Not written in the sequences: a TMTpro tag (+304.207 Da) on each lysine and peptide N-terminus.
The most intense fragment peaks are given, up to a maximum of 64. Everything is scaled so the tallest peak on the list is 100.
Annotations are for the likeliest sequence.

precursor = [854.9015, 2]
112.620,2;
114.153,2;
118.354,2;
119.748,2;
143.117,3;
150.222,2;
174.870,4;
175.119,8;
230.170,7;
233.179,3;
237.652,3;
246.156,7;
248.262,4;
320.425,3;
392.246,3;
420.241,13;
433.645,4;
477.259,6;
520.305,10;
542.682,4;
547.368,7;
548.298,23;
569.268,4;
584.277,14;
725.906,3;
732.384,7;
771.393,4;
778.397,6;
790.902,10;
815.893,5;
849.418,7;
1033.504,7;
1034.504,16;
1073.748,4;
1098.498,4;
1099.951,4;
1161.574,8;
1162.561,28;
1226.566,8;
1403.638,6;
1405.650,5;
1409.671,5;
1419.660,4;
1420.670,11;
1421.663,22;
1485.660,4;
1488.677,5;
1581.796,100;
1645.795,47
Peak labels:
y1: 175.12
y2: 246.16
b1: 420.24
b2: 477.26
b3: 548.30
b5: 732.38
y5-NH3: 569.27
a1: 392.25
a3: 520.31
Candidates:
1. DGAPSPM[+15.9949]M[+15.9949]PNEAR: almost certain
PTMs: oxidation on M7 and oxidation on M8
Formula: C63[13C]7H114N18[15N]2O25S2
Mass error: +0.2 ppm
Precursor neutral mass: 1707.788 Da

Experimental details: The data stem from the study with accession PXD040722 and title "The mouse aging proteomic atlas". The specimen is from Mus musculus. The sample: strain: C57BL/6J; genotype: wild type; mixed in run: ages 6, 15, 24 and 30 months. Cleavage enzyme: trypsin. Measurements were performed with Orbitrap Fusion Lumos as the instrument.